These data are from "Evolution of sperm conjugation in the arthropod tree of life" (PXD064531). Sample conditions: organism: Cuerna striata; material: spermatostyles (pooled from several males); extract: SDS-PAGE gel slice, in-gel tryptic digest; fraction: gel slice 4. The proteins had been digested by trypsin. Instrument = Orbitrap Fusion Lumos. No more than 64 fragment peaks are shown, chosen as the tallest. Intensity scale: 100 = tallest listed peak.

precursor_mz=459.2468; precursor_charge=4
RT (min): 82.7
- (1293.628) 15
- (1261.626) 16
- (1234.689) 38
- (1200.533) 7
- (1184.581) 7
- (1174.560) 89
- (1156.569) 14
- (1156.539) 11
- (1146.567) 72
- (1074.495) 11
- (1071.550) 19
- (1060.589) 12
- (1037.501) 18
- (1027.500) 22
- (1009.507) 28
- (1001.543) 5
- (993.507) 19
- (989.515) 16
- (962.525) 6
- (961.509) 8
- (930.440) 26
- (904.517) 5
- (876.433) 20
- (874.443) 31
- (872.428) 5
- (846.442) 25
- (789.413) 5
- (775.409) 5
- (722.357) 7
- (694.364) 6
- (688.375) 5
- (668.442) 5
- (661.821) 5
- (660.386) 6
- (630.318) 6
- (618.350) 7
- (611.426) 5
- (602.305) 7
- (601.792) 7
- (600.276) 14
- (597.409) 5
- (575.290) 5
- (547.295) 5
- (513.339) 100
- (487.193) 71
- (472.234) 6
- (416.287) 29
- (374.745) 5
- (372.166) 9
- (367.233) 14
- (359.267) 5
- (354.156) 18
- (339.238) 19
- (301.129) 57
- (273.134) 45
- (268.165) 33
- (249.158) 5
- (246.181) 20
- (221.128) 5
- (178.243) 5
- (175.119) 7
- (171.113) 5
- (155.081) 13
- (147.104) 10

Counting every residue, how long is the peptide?
16 residues in total.

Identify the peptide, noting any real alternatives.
{"HYADLSSRPFFPGLVK": "99%"}

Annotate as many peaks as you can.
y5 at 513.339 | b10 at 1174.560 | a10 at 1146.567 | b4 at 487.193 | b2 at 301.129 | a2 at 273.134 | y11 at 1234.689 | PGL internal at 268.165 | y4 at 416.287 | b8 at 930.440 | b9 at 1027.500 | y2 at 246.181 | b3-H2O at 354.156 | b5 at 600.276 | PGLV internal at 367.233 | PG internal at 155.081 | b10-H2O at 1156.539 | b3 at 372.166 | GL internal at 171.113 | y3 at 359.267

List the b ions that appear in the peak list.
b2, b3, b4, b5, b8, b9 and b10.

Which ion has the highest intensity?
The signal at m/z 513.339 is annotated y5: the last 5 residues (PGLVK), charge 1+.

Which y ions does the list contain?
y2, y3, y4, y5 and y11.